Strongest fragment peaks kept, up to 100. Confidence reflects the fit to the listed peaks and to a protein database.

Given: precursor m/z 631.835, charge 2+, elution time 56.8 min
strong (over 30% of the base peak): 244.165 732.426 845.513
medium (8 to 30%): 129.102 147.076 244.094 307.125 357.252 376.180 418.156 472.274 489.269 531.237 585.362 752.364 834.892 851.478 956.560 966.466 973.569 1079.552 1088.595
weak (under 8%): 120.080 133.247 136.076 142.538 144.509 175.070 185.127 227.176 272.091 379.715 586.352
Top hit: SSDQLFIDLPK, almost certain, 99%
Formula: C57H91N13O19
Theoretical neutral mass: 1261.6554 Da
Intensity explained: 70%
Bond coverage: 8 of 10
Protein match: Methionine--tRNA ligase, cytoplasmic (MetRS, A1ZBE9)
Taxon: Drosophila melanogaster
Measured neutral mass: 1261.655 Da
Residues the ladder does not order: P10-K11
Fragment assignments: imm(F) = 120.080 | y1-H2O = 129.102 | a2 = 147.076 | b2 = 175.070 | int. DQ = 244.094 | y2 = 244.165 | b3-H2O = 272.091 | y3 = 357.252 | b4 = 418.156 | y4 = 472.274 | int. LFID = 489.269 | b5 = 531.237 | y5 = 585.362 | y6 = 732.426 | y7 = 845.513 | y8 = 973.569 | y9 = 1088.595

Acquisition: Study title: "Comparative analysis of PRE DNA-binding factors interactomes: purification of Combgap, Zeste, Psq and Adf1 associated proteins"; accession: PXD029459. Sample from Drosophila melanogaster. Experimental condition: strain: S2 cells; material: nuclear extract; extract: immunoprecipitation eluate. Digestion enzyme: trypsin. MS instrument: Orbitrap Fusion Lumos.